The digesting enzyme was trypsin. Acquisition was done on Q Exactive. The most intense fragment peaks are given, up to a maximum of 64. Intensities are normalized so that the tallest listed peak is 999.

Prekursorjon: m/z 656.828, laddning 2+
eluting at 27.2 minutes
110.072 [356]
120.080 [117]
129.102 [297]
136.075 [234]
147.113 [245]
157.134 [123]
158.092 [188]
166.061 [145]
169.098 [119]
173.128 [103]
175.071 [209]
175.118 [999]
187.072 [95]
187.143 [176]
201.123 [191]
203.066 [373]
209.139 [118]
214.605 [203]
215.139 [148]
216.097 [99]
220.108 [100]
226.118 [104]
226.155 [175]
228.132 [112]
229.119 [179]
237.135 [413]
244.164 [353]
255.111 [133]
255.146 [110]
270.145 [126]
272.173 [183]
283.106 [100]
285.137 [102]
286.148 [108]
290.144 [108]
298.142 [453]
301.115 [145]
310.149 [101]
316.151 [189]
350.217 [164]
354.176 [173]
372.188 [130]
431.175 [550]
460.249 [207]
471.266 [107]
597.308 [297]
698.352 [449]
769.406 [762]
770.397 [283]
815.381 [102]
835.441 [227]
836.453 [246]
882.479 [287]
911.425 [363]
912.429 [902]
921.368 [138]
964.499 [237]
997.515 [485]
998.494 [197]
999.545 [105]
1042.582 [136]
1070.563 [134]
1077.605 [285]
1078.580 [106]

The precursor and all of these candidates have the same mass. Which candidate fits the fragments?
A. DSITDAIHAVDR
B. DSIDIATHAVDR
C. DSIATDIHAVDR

Result: B, DSIDIATHAVDR. Matched fragment ions of the b and y series: 7 for A, 11 for B and 7 for C.

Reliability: confident
Fragment matches:
m/z 110.072: immonium H
m/z 158.092: y1-NH3+
m/z 173.128: internal-SI-CO
m/z 175.071: a2+
m/z 175.118: y1+
m/z 201.123: internal-SI
m/z 203.066: b2+
m/z 229.119: internal-ID
m/z 290.144: y2+
m/z 298.142: b3-H2O+
m/z 310.149: internal-ATH
m/z 316.151: b3+
m/z 372.188: y3-NH3+
m/z 431.175: b4+
m/z 460.249: y4+
m/z 597.308: y5+
m/z 698.352: y6+
m/z 769.406: y7+
m/z 882.479: y8+
m/z 997.515: y9+